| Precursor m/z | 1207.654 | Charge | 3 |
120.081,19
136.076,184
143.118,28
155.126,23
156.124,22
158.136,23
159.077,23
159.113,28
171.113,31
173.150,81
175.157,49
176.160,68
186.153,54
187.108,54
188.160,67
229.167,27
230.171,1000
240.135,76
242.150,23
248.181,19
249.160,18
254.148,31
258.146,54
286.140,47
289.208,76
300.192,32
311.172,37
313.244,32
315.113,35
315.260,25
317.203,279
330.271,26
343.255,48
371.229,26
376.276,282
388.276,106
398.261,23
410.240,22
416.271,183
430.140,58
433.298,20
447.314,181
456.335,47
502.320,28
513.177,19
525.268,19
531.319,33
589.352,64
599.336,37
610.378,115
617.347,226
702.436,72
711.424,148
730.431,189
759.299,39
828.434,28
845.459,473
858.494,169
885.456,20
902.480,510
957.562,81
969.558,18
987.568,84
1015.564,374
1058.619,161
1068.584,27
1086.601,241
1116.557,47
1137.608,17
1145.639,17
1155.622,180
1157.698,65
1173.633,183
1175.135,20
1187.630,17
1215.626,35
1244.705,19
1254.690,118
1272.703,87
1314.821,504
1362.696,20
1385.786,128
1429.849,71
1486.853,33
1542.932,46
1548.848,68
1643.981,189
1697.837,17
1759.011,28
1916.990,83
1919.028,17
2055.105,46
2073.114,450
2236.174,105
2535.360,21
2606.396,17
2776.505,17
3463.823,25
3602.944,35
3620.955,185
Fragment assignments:
  376.28 y(1) +K[TMT6plex]
  447.31 y(2) +A
  610.38 y(3) +Y
  711.42 y(4) +T
  858.49 y(5) +F
  957.56 y(6) +V
  1314.82 y(7) +K[TMT6plex]
  1429.85 y(8) +D
  1542.93 y(9) +L
  1643.98 y(10) +T
  1759.01 y(11) +D
  1919.03 y(12) +C[Carbamidomethyl]
  2073.11 y(14) +PG
  2236.17 y(15) +Y
  1175.14 y(16)++ +L
  2535.36 y(18) +SV
  2606.40 y(19) +A
  2776.51 y(21) +GL
  317.20 b(1) +[TMT6plex]-S
  416.27 b(2) +V
  617.35 b(4) +NS
  730.43 b(5) +L
  845.46 b(6) +D
  902.48 b(7) +G
  1015.56 b(8) +L
  1086.60 b(9) +A
  1173.63 b(10) +S
  1272.70 b(11) +V
  1385.79 b(12) +L
  1548.85 b(13) +Y
  2055.11 y(14)-H2O
  398.26 b(2)-H2O
  599.34 b(4)-H2O
  828.43 b(6)-NH3
  885.46 b(7)-NH3
  1068.58 b(9)-H2O
  1155.62 b(10)-H2O
  1254.69 b(11)-H2O
  289.21 a(1)
  388.28 a(2)
  502.32 a(3)
  589.35 a(4)
  702.44 a(5)
  987.57 a(8)
  1058.62 a(9)
  1145.64 a(10)
  1244.71 a(11)
  3620.96 prec
  143.12 int. GL-CO
  159.08 int. AS
  159.11 int. SV-CO
  171.11 int. GL
  187.11 int. SV
  240.14 int. ASV-H2O
  242.15 int. GLA
  258.15 int. ASV
  286.14 int. LDG
  300.19 int. SVL
  315.11 int. PGC[Carbamidomethyl]
  371.23 int. LASV
  430.14 int. PGC[Carbamidomethyl]D
  120.08 F immonium
  136.08 Y immonium
  230.17 cleaved tag
Proposed sequence: [TMT6plex]-SVNSLDGLASVLYPGC[Carbamidomethyl]DTLDK[TMT6plex]VFTYAK[TMT6plex] - 0.99
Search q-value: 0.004 | Taxon: Homo sapiens | Precursor neutral mass: 3619.940 Da | Order not shown by the fragments: N3-S4, P14-G15

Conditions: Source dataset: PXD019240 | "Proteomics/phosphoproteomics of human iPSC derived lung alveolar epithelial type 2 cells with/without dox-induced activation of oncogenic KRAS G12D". The sample analysed here came from Homo sapiens. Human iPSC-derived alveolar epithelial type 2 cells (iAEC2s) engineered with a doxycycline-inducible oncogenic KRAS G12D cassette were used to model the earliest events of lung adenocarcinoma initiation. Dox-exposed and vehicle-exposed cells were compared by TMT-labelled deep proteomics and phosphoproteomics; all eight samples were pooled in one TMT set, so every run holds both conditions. Sample details: strain: iPSC line with NKX2-1 GFP and SFTPC tdTomato reporters; material: iPSC-derived alveolar epithelial type 2 cells; genotype: doxycycline-inducible KRAS G12D in AAVS1; extract: whole proteome; tmt mix: doxycycline vs vehicle. Proteins were subjected to digestion with trypsin. Source instrument: Q Exactive HF-X. Charge deconvolution was applied to those fragments whose charge was readable.